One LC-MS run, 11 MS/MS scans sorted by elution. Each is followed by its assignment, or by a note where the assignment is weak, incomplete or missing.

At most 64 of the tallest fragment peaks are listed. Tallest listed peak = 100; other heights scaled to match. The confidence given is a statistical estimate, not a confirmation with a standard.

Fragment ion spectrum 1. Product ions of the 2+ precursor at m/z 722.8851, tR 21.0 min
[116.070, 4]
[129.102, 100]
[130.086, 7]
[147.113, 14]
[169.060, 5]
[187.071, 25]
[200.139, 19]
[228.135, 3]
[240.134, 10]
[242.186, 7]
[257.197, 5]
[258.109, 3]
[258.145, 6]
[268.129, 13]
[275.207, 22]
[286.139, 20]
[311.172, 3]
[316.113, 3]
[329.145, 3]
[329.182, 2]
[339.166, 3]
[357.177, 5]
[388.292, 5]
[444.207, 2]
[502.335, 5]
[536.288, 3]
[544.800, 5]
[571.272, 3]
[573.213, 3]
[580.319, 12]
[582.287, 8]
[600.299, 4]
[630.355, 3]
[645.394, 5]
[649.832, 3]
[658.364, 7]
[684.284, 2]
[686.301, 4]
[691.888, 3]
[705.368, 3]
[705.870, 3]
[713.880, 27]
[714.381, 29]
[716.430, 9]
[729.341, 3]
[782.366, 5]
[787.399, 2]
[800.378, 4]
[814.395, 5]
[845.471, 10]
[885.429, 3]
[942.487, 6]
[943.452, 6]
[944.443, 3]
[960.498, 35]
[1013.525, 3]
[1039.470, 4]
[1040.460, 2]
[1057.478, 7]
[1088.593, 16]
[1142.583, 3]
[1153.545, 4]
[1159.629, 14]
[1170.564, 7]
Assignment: EGVAKDEAE[Methyl]NLKK
Confidence in the match: probable
Formula: C61H105N17O23 | Precursor error: -0.9 ppm | From protein: Large ribosomal subunit protein bL12 (rplL, A0A0S3UJD0) | Residues the ladder does not order: none
Peak assignments: [(129.102, "y1-H2O+"), (960.498, "y8+"), (714.381, "prec-H2O++ isotope"), (713.880, "prec-H2O++"), (187.071, "b2+"), (275.207, "y2+"), (286.139, "b3+"), (200.139, "internal-AK"), (1088.593, "y9+"), (1159.629, "y10+"), (147.113, "y1+"), (268.129, "b3-H2O+"), (580.319, "y10++"), (845.471, "y7+"), (716.430, "y6+"), (582.287, "b6-H2O+"), (658.364, "y12++"), (130.086, "y1-NH3+"), (242.186, "internal-LK"), (1057.478, "b10+"), (1170.564, "b11+"), (258.145, "a3+"), (942.487, "y8-H2O+"), (782.366, "b8-H2O+"), (357.177, "b4+"), (169.060, "b2-H2O+"), (257.197, "y2-H2O+"), (388.292, "y3+"), (544.800, "y9++"), (502.335, "y4+"), (645.394, "y5+"), (800.378, "b8+"), (600.299, "b6+"), (1039.470, "b10-H2O+"), (1153.545, "b11-NH3+"), (258.109, "internal-E[Methyl]N"), (228.135, "internal-NL"), (729.341, "b7+"), (536.288, "y9-NH3++"), (316.113, "internal-DEA"), (649.832, "b12++"), (339.166, "b4-H2O+"), (329.145, "internal-AE[Methyl]N"), (329.182, "a4+"), (444.207, "internal-AKDE"), (1040.460, "b10-NH3+")]

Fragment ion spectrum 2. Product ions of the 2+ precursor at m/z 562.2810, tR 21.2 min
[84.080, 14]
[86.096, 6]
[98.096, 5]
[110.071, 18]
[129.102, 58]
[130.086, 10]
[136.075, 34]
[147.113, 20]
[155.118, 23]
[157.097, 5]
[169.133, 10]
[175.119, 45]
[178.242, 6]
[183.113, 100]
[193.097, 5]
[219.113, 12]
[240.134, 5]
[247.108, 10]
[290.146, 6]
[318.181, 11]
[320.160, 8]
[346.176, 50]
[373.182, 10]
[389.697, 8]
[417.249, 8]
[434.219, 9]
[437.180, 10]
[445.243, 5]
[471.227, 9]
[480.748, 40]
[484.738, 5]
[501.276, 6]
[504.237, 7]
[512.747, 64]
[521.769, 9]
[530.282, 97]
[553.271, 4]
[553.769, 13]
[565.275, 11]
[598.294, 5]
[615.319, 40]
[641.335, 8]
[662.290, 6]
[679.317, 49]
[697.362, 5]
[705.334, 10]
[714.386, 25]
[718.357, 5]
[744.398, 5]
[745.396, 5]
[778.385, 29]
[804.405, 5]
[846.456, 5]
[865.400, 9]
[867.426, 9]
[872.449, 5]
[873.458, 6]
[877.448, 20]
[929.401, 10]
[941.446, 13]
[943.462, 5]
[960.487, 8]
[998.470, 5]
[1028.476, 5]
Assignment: [Delta:H(2)C(2)]-VGYVNKM[Oxidation]DR
Confidence in the match: probable
Precursor error: -1.5 ppm | From protein: Elongation factor G (fusA, A0A0S3UJJ2) | Residues the ladder does not order: none
Peak assignments: [(183.113, "b2+"), (530.282, "prec-CH4SO++"), (346.176, "b3+"), (679.317, "y5+"), (175.119, "y1+"), (615.319, "y5-CH4SO+"), (136.075, "imm(Y)"), (778.385, "y6+"), (714.386, "y6-CH4SO+"), (155.118, "a2+"), (877.448, "y7-CH4SO+"), (84.080, "imm(K-NH3)"), (553.769, "prec-NH3++"), (941.446, "y7+"), (565.275, "y4+"), (318.181, "a3+"), (437.180, "y3+"), (373.182, "y3-CH4SO+"), (471.227, "y7++"), (389.697, "y6++"), (417.249, "a4+"), (320.160, "internal-GYV"), (290.146, "y2+"), (662.290, "y5-NH3+"), (501.276, "y4-CH4SO+"), (445.243, "b4+"), (998.470, "y8+"), (98.096, "a1+"), (553.271, "prec-H2O++")]

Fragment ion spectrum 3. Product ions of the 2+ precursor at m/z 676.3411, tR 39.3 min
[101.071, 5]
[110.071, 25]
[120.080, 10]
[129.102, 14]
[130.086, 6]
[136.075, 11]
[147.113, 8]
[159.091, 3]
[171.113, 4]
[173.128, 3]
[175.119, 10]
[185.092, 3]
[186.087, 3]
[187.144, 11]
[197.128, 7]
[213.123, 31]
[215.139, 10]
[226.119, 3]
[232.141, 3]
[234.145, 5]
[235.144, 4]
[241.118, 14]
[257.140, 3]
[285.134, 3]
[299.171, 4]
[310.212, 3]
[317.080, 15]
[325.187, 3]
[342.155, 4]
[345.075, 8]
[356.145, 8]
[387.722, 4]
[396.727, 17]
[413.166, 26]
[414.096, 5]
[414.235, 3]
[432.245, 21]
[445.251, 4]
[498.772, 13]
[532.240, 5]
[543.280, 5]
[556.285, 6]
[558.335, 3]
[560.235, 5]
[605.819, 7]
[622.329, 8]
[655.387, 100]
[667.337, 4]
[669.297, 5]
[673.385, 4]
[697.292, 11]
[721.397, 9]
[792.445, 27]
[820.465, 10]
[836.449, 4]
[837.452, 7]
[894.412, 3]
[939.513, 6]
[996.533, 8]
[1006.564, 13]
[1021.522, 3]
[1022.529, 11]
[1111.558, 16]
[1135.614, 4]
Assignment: [Delta:H(2)C(2)]-DVDGFHPINVGR
Confidence in the match: probable
Precursor error: -0.3 ppm | From protein: Bifunctional protein FolD (folD, A0A0S3UI34) | Residues the ladder does not order: N9-V10
Peak assignments: [(655.387, "y6+"), (213.123, "a2+"), (792.445, "y7+"), (413.166, "b4+"), (110.071, "imm(H)"), (396.727, "y7++"), (1111.558, "y10+"), (241.118, "b2+"), (498.772, "y9++"), (697.292, "b6+"), (175.119, "y1+"), (120.080, "imm(F)"), (996.533, "y9+"), (356.145, "b3+"), (605.819, "y11++"), (939.513, "y8+"), (556.285, "y10++"), (532.240, "a5+"), (560.235, "b5+"), (669.297, "a6+"), (667.337, "prec-H2O++"), (445.251, "y4+"), (342.155, "internal-GFH"), (232.141, "y2+"), (325.187, "internal-PIN"), (558.335, "y5+"), (285.134, "internal-FH"), (257.140, "internal-FH-CO")]

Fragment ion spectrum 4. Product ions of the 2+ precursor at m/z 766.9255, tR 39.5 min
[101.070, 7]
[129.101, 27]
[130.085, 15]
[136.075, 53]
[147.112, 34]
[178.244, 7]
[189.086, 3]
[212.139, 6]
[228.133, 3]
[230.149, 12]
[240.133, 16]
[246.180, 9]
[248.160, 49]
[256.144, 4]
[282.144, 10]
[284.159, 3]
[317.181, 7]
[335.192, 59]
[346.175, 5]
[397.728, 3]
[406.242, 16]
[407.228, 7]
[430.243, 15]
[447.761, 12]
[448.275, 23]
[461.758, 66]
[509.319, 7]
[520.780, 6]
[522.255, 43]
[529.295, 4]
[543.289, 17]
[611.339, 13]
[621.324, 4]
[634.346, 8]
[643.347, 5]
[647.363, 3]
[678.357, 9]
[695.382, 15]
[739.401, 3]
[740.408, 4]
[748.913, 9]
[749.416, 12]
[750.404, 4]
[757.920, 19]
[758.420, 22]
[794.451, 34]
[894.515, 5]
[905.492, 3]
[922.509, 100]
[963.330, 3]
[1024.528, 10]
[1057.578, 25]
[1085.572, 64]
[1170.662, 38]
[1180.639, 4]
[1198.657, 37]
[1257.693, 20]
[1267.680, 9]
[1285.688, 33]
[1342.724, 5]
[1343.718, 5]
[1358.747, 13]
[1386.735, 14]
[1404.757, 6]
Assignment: [Delta:H(2)C(2)]-VNLRGEVQYLSTK
Confidence in the match: favoured
Peak assignments: [(922.509, "b8+"), (461.758, "b8++"), (1085.572, "b9+"), (335.192, "y3+"), (136.075, "imm(Y)"), (248.160, "y2+"), (1170.662, "a10+"), (1198.657, "b10+"), (147.112, "y1+"), (794.451, "b7+"), (1285.688, "b11+"), (129.101, "y1-H2O+"), (1057.578, "a9+"), (448.275, "y4+"), (758.420, "prec-H2O++ isotope"), (1257.693, "a11+"), (757.920, "prec-H2O++"), (543.289, "b9++"), (240.133, "b2+"), (130.085, "y1-NH3+"), (695.382, "b6+"), (1386.735, "b12+"), (611.339, "y5+"), (1358.747, "a12+"), (230.149, "y2-H2O+"), (1024.528, "y9+"), (678.357, "b6-NH3+"), (1267.680, "b11-H2O+"), (634.346, "b11-H2O++"), (509.319, "b4+"), (317.181, "y3-H2O+"), (101.070, "imm(Q)"), (212.139, "a2+"), (894.515, "a8+"), (643.347, "b11++"), (1180.639, "y10+"), (647.363, "y11++"), (739.401, "y6+"), (228.133, "internal-NL"), (397.728, "b7++"), (189.086, "internal-ST")]

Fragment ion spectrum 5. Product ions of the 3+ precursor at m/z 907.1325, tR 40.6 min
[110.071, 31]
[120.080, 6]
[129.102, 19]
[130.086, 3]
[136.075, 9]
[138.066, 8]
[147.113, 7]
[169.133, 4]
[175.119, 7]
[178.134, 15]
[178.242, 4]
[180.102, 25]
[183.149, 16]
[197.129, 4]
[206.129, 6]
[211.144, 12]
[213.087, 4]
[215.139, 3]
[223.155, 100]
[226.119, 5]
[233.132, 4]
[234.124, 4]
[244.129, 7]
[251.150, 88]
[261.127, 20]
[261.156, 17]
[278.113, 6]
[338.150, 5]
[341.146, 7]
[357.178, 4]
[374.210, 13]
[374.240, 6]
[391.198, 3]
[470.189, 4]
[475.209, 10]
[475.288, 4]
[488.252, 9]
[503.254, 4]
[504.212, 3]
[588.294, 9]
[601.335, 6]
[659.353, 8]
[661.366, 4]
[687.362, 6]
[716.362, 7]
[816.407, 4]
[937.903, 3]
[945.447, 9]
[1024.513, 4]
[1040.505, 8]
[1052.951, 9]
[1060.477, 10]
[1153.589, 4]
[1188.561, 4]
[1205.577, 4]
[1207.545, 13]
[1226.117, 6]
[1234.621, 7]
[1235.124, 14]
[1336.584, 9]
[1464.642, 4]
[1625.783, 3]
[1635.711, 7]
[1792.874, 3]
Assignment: unidentified

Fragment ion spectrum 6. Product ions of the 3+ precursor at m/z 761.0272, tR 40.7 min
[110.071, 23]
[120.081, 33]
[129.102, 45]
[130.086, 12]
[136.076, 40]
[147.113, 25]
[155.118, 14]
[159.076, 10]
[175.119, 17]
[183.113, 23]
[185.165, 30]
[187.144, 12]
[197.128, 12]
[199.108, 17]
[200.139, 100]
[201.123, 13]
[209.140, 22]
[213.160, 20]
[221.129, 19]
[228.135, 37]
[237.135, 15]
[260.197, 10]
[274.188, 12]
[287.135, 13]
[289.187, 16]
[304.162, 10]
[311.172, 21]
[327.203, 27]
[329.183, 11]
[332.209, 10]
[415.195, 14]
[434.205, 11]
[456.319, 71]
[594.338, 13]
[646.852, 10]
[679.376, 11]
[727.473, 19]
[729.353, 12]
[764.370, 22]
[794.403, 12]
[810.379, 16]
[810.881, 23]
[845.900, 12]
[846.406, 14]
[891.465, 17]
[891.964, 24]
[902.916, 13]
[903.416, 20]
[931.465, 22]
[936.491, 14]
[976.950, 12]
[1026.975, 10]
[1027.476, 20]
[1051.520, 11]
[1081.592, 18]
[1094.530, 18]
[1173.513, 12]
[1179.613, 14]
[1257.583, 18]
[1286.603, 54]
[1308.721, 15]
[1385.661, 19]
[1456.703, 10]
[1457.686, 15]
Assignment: NLTFN[Deamidated]AYAQYYHDFKDAAK
Confidence in the match: uncertain
Other contenders: NLTFNAYAQYYHDFKDAAK with an M+1 precursor - outside chance
Peak assignments (best match): [(200.139, "a2+"), (129.102, "y1-H2O+"), (136.076, "imm(Y)"), (228.135, "b2+"), (120.081, "imm(F)"), (147.113, "y1+"), (810.881, "y13++ isotope"), (110.071, "imm(H)"), (931.465, "y8+"), (311.172, "b3-H2O+"), (1027.476, "y17++"), (903.416, "y15++"), (1385.661, "y11+"), (1257.583, "y10+"), (1094.530, "y9+"), (289.187, "y3+"), (810.379, "y13++"), (846.406, "y14++ isotope"), (201.123, "y2-NH3+"), (130.086, "y1-NH3+"), (845.900, "y14++"), (794.403, "y7+"), (976.950, "y16++"), (679.376, "y6+"), (329.183, "b3+"), (434.205, "internal-AYAQ"), (1456.703, "y12+")]

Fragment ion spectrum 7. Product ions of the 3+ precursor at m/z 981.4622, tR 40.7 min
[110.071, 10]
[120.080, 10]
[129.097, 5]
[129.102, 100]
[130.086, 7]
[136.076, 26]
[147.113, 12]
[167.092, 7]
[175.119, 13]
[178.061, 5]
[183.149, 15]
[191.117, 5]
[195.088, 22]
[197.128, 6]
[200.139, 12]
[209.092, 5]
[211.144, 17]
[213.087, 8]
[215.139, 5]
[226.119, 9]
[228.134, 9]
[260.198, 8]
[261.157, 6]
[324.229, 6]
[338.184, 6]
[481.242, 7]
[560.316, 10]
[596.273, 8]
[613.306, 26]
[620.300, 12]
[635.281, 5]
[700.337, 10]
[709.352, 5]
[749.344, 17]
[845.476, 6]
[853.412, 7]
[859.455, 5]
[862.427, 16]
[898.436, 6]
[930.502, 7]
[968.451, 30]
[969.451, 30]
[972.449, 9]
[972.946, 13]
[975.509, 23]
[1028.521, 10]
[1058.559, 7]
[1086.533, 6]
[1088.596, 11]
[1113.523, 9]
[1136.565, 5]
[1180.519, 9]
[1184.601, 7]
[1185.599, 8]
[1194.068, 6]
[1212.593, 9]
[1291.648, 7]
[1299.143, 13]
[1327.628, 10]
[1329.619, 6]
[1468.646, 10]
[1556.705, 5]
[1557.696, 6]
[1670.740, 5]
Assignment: LRYQYEDPDTGEQEEILIENTETR with an M+1 precursor
Confidence in the match: probable
Formula: C125H193N33O49 | From protein: Peptide chain release factor 2 (prfB, A0A0S3UK89) | Residues the ladder does not order: L1-E6, P8-D9, T10-E15, N20-T23
Peak assignments: [(969.451, "b7+ isotope"), (968.451, "b7+"), (136.076, "imm(Y)"), (975.509, "y8+"), (749.344, "y6+"), (862.427, "y7+"), (175.119, "y1+"), (620.300, "y5+"), (1088.596, "y9+"), (1180.519, "b9+"), (853.412, "b6+")]

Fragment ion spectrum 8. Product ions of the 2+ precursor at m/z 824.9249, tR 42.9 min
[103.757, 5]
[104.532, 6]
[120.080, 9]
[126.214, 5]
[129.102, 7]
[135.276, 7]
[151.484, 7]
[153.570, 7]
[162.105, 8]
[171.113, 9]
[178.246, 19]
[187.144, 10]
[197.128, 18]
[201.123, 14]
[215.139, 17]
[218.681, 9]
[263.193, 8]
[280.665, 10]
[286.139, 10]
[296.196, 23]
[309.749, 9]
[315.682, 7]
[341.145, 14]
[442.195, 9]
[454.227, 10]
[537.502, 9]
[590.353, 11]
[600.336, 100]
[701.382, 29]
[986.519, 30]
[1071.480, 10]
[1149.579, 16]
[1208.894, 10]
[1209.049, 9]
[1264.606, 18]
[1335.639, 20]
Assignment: LTVADYGDLTPGGELK
Confidence in the match: probable
Formula: C73H117N17O26 | Precursor error: -0.2 ppm | From protein: Uncharacterized protein (D2S45_08485, A0A3R8HI37) | Residues the ladder does not order: L1-T2, G7-L9, P11-K16
Peak assignments: [(600.336, "y6+"), (986.519, "y10+"), (701.382, "y7+"), (296.196, "b3-H2O+"), (1335.639, "y13+"), (1264.606, "y12+"), (197.128, "b2-H2O+"), (215.139, "b2+"), (1149.579, "y11+"), (341.145, "internal-PGGE"), (201.123, "internal-TV"), (187.144, "a2+"), (286.139, "internal-VAD"), (454.227, "internal-PGGEL"), (171.113, "internal-VA"), (129.102, "y1-H2O+")]

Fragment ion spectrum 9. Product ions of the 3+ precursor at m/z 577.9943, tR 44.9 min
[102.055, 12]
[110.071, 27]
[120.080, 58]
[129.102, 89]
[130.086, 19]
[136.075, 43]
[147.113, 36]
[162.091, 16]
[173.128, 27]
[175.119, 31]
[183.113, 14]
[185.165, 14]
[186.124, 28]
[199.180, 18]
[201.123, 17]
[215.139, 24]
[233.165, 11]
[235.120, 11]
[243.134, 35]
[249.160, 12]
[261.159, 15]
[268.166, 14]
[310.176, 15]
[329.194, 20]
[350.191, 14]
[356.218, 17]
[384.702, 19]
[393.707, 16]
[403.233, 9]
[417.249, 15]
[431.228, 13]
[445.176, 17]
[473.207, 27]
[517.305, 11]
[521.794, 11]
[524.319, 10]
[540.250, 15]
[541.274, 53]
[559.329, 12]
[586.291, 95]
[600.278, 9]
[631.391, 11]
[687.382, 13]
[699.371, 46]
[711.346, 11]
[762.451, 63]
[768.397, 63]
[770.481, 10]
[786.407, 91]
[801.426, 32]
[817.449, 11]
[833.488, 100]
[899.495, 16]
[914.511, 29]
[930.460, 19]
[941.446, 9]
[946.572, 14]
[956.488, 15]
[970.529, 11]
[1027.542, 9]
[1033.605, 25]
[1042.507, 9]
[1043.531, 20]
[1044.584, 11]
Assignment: M[Oxidation]LE[Dehydrated]TILSIAGKPGLYK
Confidence in the match: uncertain
Other contenders: M[Oxidation]LET[Dehydrated]ILSIAGKPGLYK - outside chance
Peak assignments (best match): [(833.488, "y8+"), (586.291, "b5+"), (786.407, "b7+"), (129.102, "y1-H2O+"), (768.397, "b7-H2O+"), (762.451, "y7+"), (699.371, "b6+"), (136.075, "imm(Y)"), (147.113, "y1+"), (186.124, "internal-GK"), (173.128, "internal-LS-CO"), (473.207, "b4+"), (1033.605, "y10+"), (215.139, "internal-TI"), (130.086, "y1-NH3+"), (201.123, "internal-LS"), (899.495, "b8+"), (310.176, "y2+"), (417.249, "y8++"), (268.166, "internal-PGL"), (946.572, "y9+"), (183.113, "internal-LS-H2O"), (431.228, "internal-PGLY"), (517.305, "y10++"), (970.529, "b9+"), (1027.542, "b10+")]

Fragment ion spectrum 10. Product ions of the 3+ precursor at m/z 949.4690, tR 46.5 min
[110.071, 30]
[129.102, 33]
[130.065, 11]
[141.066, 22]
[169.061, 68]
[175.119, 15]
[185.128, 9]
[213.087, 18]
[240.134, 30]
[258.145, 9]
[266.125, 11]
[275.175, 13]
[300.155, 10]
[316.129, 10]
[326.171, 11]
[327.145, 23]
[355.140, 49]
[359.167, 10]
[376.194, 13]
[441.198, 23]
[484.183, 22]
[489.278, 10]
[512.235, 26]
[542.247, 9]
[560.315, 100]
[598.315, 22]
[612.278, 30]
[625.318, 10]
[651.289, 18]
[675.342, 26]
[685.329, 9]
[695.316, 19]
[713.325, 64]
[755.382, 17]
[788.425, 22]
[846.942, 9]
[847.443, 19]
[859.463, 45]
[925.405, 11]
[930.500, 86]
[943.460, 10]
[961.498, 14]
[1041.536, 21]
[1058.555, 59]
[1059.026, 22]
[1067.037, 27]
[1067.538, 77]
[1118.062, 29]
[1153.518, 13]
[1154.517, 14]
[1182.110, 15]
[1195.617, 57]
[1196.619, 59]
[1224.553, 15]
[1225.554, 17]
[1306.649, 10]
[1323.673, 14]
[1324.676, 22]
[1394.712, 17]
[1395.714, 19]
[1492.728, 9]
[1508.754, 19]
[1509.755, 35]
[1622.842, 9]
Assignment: unassigned

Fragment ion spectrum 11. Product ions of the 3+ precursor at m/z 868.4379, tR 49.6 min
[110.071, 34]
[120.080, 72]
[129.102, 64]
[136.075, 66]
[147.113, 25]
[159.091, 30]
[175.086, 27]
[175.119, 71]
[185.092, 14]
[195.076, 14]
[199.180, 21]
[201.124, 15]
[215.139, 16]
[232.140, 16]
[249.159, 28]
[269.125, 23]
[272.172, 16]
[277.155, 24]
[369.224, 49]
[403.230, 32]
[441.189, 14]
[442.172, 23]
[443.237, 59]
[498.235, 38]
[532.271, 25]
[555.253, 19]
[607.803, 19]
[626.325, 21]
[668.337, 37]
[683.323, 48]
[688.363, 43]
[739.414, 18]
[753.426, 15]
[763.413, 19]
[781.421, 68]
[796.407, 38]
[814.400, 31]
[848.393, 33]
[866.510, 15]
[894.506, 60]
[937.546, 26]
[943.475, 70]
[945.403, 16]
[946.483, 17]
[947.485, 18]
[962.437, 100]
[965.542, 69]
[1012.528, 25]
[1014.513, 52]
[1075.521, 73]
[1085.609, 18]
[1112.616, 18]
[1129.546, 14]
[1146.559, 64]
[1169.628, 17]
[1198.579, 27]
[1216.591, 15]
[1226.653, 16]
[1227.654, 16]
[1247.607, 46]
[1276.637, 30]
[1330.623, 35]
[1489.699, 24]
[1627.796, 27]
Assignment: ERPDGILLAFGGQTALNC[Carbamidomethyl]GVELDR with an M+2 precursor
Confidence in the match: uncertain
Other contenders: ERPDGILLAFGGQ[Deamidated]TALNC[Carbamidomethyl]GVELDR with an M+1 precursor - outside chance
Peak assignments (best match): [(962.437, "y8+"), (1075.521, "y9+"), (120.080, "imm(F)"), (175.119, "y1+"), (965.542, "b9+"), (781.421, "b7+"), (1146.559, "y10+"), (894.506, "b8+"), (1247.607, "y11+"), (688.363, "y6+"), (498.235, "b4+"), (668.337, "b6+"), (848.393, "y7+"), (403.230, "y3+"), (937.546, "a9+"), (532.271, "y4+"), (1489.699, "y14+"), (269.125, "b2-NH3+"), (555.253, "b5+"), (763.413, "b7-H2O+"), (1112.616, "b10+"), (1169.628, "b11+"), (1227.654, "b12+ isotope"), (945.403, "y8-NH3+"), (1226.653, "b12+"), (866.510, "a8+"), (753.426, "a7+")]

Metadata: Taxon: Prevotella intermedia ATCC 25611 = DSM 20706. Recorded for this sample: strain: ATCC 25611; medium: brain-heart infusion and tryptic soy broth with hemin, vitamin K and cysteine; time: 24 h growth. Digestion enzyme: trypsin. The experiment used Orbitrap Fusion Lumos as its mass spectrometer.